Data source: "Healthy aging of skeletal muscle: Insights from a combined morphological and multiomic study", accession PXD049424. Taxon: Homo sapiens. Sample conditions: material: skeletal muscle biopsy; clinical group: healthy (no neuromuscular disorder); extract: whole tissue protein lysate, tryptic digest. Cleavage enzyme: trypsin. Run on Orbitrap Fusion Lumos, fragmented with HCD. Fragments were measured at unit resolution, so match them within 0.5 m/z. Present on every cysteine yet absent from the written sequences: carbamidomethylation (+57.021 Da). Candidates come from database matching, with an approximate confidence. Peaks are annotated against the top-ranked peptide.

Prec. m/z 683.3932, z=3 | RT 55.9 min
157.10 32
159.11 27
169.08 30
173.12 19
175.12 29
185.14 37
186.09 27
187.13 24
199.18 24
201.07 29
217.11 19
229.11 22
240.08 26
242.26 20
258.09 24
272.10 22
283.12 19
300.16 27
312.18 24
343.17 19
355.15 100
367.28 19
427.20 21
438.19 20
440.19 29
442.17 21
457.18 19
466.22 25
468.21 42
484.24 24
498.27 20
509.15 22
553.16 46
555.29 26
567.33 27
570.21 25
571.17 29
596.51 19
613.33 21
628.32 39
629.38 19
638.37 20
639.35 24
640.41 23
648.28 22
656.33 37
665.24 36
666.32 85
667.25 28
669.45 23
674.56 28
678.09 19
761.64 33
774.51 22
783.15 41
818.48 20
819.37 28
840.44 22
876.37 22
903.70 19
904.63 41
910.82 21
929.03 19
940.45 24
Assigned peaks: 175.12 = y1, 272.10 = y2, 457.18 = y4, 570.21 = y5, 669.45 = y6, 783.15 = y14²⁺, 185.14 = b2, 242.26 = b3, 484.24 = b5, 466.22 = b5-H2O, 157.10 = a2 or y1-H2O
Matches:
1) ALGQNPTQ[Deamidated]AEVLRVLGKPR (70%)
2) ALGQNPTQAEVLR[Deamidated]VLGKPR (10%)
Observed mass: 2047.158 Da